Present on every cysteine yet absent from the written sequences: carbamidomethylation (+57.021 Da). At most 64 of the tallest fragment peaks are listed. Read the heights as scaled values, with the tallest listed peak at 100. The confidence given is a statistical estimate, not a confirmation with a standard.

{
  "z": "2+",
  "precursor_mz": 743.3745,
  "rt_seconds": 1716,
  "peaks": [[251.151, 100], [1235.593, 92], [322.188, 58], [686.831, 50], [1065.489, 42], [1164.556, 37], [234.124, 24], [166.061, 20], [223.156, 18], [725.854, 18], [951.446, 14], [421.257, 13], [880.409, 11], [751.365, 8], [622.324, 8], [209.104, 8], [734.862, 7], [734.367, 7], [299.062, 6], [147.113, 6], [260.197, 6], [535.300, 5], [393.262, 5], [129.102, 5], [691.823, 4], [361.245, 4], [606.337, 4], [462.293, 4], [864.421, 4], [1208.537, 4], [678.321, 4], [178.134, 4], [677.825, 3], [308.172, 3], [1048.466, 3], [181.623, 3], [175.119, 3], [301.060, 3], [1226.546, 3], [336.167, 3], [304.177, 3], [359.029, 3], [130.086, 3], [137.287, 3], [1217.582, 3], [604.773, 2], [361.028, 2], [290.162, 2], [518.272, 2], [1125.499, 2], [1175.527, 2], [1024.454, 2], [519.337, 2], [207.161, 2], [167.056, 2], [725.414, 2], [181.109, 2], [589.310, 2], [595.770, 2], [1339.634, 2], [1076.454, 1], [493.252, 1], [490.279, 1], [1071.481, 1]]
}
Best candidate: LHAVNAEECTTLK [very high]
Molecular formula: C62H104N18O22S; Calculated monoisotopic mass: 1484.7293 Da; Intensity explained: 83%; Cleavages seen: 12 of 12; Stretches of unproven order: none
Peak identities: 251.151 [b2+] | 1235.593 [y11+] | 322.188 [b3+] | 686.831 [y12++] | 1065.489 [y9+] | 1164.556 [y10+] | 223.156 [a2+] | 951.446 [y8+] | 421.257 [b4+] | 880.409 [y7+] | 751.365 [y6+] | 622.324 [y5+] | 209.104 [int HA] | 734.862 [prec-NH3++] | 734.367 [prec-H2O++] | 147.113 [y1+] | 260.197 [y2+] | 535.300 [b5+] | 393.262 [a4+] | 129.102 [y1-H2O+] | 361.245 [y3+] | 606.337 [b6+] | 462.293 [y4+] | 864.421 [b8+] | 1208.537 [b11-H2O+] | 678.321 [y12-NH3++] | 677.825 [y12-H2O++] | 308.172 [int HAV] | 1048.466 [y9-NH3+] | 1226.546 [b11+] | 304.177 [b3-H2O+] | 130.086 [y1-NH3+] | 1217.582 [y11-H2O+] | 604.773 [b11-H2O++] | 518.272 [b5-NH3+] | 1125.499 [b10+] | 1024.454 [b9+] | 181.109 [int HA-CO] | 589.310 [b6-NH3+] | 1339.634 [b12+]

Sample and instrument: Sample source (organism): Cricetulus griseus. Sample details: strain: CHO-K1GS (non-antibody producing); material: cell pellet; medium: CD FortiCHO with 4 mM L-glutamine; treatment: cycloheximide before harvest; dose: 100 µg/ml for 5 min; time: 96 h (exponential phase). Proteins were digested with trypsin. The measurements used Orbitrap Eclipse as the mass spectrometer and HCD for fragmentation.